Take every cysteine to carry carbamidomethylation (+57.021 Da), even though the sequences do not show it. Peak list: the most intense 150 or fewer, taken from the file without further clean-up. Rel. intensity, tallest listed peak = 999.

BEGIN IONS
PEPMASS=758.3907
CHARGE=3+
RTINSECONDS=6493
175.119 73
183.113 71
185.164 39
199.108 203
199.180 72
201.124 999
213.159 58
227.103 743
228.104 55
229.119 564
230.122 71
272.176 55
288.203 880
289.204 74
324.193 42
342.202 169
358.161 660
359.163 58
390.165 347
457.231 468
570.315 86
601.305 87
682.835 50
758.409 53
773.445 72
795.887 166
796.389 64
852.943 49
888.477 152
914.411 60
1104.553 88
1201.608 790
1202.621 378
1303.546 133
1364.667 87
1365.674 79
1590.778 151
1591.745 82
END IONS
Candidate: DIEVLLPEYPTDDLEKDIR [0.99]
Modifications: none
Chemical formula: C101H161N23O36
Theoretical neutral mass: 2272.1475 Da
Mass error: +1.2 ppm
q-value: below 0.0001
Peaks accounted for: 175.119 [y1], 185.164 [int. VL-CO], 199.108 [int. PT], 201.124 [a2], 213.159 [int. VL], 227.103 [int. PE], 228.104 [int. PE M+1], 229.119 [b2], 230.122 [b2 M+1], 288.203 [y2], 289.204 [y2 M+1], 324.193 [int. IEV-H2O], 342.202 [int. IEV], 358.161 [b3], 359.163 [b3 M+1], 390.165 [int. PEY], 457.231 [b4], 570.315 [b5], 601.305 [y10++], 682.835 [y11++], 773.445 [y6], 795.887 [y13++], 796.389 [y13++ M+1], 888.477 [y7], 1104.553 [y9], 1201.608 [y10], 1202.621 [y10 M+1], 1364.667 [y11], 1365.674 [y11 M+1], 1590.778 [y13]

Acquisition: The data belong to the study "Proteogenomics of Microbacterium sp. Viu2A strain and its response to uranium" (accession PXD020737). Organism: Microbacterium sp. Digestion enzyme: trypsin. These spectra were measured on Q Exactive HF.